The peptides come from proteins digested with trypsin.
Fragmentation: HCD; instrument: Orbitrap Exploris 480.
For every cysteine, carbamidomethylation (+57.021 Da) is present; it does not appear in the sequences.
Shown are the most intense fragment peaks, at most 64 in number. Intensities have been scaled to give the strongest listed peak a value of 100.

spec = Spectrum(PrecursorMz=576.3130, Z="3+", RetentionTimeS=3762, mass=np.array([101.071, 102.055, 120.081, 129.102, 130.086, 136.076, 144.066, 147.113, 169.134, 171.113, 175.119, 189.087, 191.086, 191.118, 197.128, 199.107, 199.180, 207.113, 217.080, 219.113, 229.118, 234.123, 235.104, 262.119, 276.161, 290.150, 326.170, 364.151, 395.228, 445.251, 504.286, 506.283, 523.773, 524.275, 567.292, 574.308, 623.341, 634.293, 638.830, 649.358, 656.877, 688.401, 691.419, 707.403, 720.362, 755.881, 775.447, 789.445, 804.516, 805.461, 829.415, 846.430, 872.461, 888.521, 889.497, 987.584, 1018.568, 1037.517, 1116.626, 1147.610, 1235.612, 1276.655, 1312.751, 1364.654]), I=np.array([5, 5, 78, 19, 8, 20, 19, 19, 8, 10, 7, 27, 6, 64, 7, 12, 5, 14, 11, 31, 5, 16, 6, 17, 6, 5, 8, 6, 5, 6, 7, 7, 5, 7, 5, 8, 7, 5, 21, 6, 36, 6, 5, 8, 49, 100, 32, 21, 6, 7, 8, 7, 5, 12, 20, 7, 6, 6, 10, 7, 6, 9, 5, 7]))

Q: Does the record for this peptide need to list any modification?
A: No modification to report.

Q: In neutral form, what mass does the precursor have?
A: Take the m/z, subtract 1.00728, multiply what remains by 3, and you get 1725.917 Da.

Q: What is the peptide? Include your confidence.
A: DTPTPVEVVTANDIKK
How sure: near certain, 99%

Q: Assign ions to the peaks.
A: 102.055 -> imm. E, 129.102 -> y1-H2O, 130.086 -> y1-NH3, 147.113 -> y1, 189.087 -> a2, 217.080 -> b2, 395.228 -> y7^2, 504.286 -> y14^3, 656.877 -> y12^2, 688.401 -> y6, 707.403 -> y13^2, 789.445 -> y7, 888.521 -> y8, 987.584 -> y9, 1116.626 -> y10, 1312.751 -> y12
Likely also present: AFAYEENVRPYLEK, 3+, precursor 576.96. Ions: 219.113 -> b2, 290.150 -> b3, 649.358 -> y5, 805.461 -> y6, 1018.568 -> y8, 1147.610 -> y9, 1276.655 -> y10